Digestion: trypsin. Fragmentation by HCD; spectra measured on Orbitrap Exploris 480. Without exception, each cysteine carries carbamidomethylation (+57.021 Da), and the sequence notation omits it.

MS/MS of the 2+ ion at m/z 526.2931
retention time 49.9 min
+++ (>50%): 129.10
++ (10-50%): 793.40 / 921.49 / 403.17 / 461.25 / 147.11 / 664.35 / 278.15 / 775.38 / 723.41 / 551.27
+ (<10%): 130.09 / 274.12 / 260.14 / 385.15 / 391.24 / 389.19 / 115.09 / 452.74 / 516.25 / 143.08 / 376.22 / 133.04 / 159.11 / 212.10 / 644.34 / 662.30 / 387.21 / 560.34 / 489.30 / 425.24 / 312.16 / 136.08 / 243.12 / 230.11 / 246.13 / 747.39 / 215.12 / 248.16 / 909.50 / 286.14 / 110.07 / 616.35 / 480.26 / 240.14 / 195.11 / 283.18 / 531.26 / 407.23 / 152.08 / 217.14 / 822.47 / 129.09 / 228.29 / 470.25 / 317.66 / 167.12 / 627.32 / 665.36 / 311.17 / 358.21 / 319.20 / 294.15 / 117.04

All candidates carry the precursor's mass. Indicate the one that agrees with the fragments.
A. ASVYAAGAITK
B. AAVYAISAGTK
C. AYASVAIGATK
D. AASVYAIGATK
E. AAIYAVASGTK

Answer: D
Matched b and y ion counts: 4 for A, 6 for B, 6 for C, 11 for D and 5 for E.

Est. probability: 99%
Annotation:
115.09 → a2
129.10 → y1-H2O
130.09 → y1-NH3
136.08 → imm. Y
143.08 → b2
147.11 → y1
212.10 → b3-H2O
230.11 → b3
248.16 → y2
311.17 → b4-H2O
319.20 → y3
358.21 → y4-H2O
376.22 → y4
489.30 → y5
560.34 → y6
723.41 → y7
822.47 → y8
909.50 → y9
Apparently also in the isolation window: MKELCIMK/2 at m/z 526.77, with b2 260.14, y2 278.15, b3 389.19, y3 391.24, y4 551.27, b5 662.30, y5 664.35, b6 775.38, y6 793.40, y7 921.49